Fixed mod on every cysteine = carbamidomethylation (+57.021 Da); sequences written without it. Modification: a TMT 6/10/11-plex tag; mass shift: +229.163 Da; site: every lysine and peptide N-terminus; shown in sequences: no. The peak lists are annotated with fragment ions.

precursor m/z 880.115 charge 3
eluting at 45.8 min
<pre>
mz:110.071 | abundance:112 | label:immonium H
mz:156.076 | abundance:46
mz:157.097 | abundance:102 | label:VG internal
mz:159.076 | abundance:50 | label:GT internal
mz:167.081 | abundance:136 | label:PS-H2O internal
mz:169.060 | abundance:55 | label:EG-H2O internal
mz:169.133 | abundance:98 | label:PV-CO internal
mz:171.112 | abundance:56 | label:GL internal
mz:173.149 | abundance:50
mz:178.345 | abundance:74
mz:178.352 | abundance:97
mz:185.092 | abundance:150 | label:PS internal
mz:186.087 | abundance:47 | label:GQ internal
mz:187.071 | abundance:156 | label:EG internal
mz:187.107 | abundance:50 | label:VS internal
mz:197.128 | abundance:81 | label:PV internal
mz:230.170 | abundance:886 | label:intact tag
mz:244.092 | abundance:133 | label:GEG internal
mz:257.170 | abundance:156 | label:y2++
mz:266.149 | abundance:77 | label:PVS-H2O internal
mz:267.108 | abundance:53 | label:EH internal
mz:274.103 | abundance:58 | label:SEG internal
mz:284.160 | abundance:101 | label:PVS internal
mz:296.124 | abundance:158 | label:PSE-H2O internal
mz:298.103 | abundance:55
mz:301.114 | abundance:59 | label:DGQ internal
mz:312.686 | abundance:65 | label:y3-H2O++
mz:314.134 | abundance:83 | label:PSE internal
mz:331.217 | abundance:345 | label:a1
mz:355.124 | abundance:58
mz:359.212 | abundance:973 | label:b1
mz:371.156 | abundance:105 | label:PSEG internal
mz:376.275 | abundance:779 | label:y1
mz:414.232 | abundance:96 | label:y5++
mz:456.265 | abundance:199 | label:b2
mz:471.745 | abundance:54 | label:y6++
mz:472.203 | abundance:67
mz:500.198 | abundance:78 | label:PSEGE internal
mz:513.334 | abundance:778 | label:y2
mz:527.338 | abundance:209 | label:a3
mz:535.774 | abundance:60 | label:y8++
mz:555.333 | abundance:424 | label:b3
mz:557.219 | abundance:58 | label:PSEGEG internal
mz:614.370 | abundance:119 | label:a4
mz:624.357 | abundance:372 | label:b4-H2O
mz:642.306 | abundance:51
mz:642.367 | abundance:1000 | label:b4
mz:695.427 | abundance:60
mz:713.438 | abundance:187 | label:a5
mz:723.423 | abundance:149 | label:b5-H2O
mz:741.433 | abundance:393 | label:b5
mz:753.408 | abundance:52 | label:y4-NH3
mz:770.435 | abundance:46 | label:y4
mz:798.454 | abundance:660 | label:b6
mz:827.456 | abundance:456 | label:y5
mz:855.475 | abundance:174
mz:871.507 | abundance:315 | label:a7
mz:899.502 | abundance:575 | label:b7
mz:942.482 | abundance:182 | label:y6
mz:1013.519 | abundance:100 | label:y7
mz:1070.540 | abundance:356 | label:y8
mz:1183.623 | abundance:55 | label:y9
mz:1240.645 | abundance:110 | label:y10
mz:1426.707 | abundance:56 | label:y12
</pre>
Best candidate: EPVSVGTPSEGEGLGADGQEHK
Chance of being right: 98%
Monoisotopic mass: 2637.3288 Da
Explained intensity: 94%
Bond coverage: 17 of 21
Protein match: SURP and G-patch domain-containing protein 2 (SUGP2, Q8IX01)
Taxon: Homo sapiens

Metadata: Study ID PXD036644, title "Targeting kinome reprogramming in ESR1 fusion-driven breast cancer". Species listed for the study: Homo sapiens and Mus musculus. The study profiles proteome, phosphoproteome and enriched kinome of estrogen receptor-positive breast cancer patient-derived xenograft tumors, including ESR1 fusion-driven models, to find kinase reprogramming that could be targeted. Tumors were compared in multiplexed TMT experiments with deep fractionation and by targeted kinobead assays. Proteins were cut into peptides with trypsin. Instrument and fragmentation method: LTQ Orbitrap, HCD.